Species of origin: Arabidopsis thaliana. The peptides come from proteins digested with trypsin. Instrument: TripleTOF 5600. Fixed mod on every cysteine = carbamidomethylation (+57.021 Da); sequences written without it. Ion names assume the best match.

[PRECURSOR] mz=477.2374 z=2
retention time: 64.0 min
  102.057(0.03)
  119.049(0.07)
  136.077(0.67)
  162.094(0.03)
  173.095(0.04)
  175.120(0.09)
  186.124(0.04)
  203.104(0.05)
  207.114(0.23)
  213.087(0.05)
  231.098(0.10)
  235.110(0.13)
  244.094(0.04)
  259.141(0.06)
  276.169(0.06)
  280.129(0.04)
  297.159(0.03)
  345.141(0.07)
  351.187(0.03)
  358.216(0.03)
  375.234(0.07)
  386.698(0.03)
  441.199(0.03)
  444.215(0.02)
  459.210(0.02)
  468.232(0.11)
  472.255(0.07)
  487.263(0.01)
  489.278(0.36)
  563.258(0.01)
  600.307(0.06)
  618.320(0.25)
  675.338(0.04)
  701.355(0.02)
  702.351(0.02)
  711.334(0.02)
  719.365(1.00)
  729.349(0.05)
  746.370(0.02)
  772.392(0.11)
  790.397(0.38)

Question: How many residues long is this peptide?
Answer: The peptide is 8 residues long.

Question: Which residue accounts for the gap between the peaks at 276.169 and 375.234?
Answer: With a residue mass of 99.068, valine (V) matches the gap of 99.065.

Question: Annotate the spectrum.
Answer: 136.077: Imm-Y; 175.120: y1; 203.104: int(TE-CO); 207.114: a2; 213.087: int(TE-H2O); 231.098: int(TE); 235.110: b2; 244.094: int(EN); 259.141: y2-NH3; 276.169: y2; 345.141: int(TEN); 351.187: y6-H2O(2+); 375.234: y3; 386.698: y7-H2O(2+); 468.232: precursor-H2O(2+); 472.255: y4-NH3; 489.278: y4; 600.307: y5-H2O; 618.320: y5; 701.355: y6-H2O; 702.351: y6-NH3; 719.365: y6; 772.392: y7-H2O; 790.397: y7

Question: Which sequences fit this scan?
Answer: YATENVTR
ID confidence: near certain

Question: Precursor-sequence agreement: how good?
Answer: Calc. m/z 477.2380, error -1.2 ppm.

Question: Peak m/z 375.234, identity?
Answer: m/z 375.234 is labelled y3, which refers to the last 3 residues (VTR), charge 1+.

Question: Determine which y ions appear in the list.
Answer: y1, y2, y3, y4, y5, y6 and y7.